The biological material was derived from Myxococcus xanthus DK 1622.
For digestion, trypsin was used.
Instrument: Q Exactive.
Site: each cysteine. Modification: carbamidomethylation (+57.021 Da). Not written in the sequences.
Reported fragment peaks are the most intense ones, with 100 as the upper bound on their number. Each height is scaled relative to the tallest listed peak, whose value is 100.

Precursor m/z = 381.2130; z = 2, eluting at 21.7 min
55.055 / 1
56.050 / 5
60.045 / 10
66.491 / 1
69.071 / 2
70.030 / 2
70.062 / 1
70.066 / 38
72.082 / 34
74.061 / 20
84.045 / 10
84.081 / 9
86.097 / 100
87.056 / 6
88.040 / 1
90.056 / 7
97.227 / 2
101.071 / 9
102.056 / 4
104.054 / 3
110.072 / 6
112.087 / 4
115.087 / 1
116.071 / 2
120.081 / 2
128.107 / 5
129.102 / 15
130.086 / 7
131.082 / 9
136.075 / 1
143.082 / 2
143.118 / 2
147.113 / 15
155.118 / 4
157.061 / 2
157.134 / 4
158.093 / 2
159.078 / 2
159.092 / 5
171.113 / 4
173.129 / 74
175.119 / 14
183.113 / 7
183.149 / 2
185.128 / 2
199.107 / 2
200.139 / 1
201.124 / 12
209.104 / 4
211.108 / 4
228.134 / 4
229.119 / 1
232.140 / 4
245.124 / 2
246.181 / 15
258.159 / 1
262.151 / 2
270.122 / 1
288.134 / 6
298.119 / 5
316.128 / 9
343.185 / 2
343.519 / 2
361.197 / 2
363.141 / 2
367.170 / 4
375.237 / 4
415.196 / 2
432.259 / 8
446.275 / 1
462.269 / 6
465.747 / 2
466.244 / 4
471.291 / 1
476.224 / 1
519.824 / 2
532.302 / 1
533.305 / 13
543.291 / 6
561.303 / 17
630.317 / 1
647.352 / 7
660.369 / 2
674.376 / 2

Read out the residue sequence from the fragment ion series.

The precursor sits at m/z 381.2130 with charge 2+, so the neutral mass is 760.411 Da.

Stepping through the y ions from the C-terminus, beginning from water plus a proton (19.018):
y1 175.119: +156.101 = R
y2 262.151: +87.032 = S
y3 375.237: +113.086 = L/I
y4 446.275: +71.038 = A
y5 561.303: +115.028 = D
y6 674.376: +113.073 = L/I
Remainder from the last y ion to MH+: 87.04 = S

The matched peptide is SLDALSR, calculated mass 760.408 Da. The ladders do not distinguish L from I.

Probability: 98%
Peak assignments:
y1	175.119
y2	262.151
y3	375.237
y4	446.275
y5	561.303
y6	674.376
b2	201.124
y1-NH3	158.093
y2-NH3	245.124
y5-H2O	543.291
b2-H2O	183.113
a1	60.045
a2	173.129
int(AL-CO)	157.134
int(AL)	185.128
int(LD)	229.119
imm L/I	86.097
imm D	88.040
imm R-NH3	112.087